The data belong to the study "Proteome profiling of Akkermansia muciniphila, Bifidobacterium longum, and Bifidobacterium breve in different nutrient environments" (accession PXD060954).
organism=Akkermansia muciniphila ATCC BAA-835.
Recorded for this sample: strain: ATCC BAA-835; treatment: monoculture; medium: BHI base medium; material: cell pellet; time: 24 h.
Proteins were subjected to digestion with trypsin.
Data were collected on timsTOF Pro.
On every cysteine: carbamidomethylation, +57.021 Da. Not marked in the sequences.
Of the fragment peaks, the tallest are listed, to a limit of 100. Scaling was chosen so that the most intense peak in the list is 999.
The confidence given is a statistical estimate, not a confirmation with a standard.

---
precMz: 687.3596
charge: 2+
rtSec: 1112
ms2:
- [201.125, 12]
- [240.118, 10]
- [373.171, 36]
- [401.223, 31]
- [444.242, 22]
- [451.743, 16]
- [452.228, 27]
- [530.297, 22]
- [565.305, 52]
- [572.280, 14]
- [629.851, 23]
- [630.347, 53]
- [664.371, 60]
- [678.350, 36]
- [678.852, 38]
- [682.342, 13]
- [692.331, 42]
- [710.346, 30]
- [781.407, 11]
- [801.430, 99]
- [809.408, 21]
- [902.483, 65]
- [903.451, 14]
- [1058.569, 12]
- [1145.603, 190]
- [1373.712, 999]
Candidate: DISGVTHVINYR (very strong, 99%)
Molecular formula: C60H96N18O19
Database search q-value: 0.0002
Protein's organism: Akkermansia muciniphila
Peptide ends: one end was not made by the enzyme
Ions assigned: 201.13 [a2] | 373.17 [b4] | 401.22 [y6²⁺] | 451.74 [y7²⁺] | 452.23 [y3] | 565.31 [y4] | 629.85 [y11²⁺] | 664.37 [y5] | 678.35 [prec-H2O²⁺] | 678.85 [prec-NH3²⁺] | 692.33 [b7-H2O] | 710.35 [b7] | 801.43 [y6] | 809.41 [b8] | 902.48 [y7] | 1058.57 [y9] | 1145.60 [y10] | 1373.71 [prec]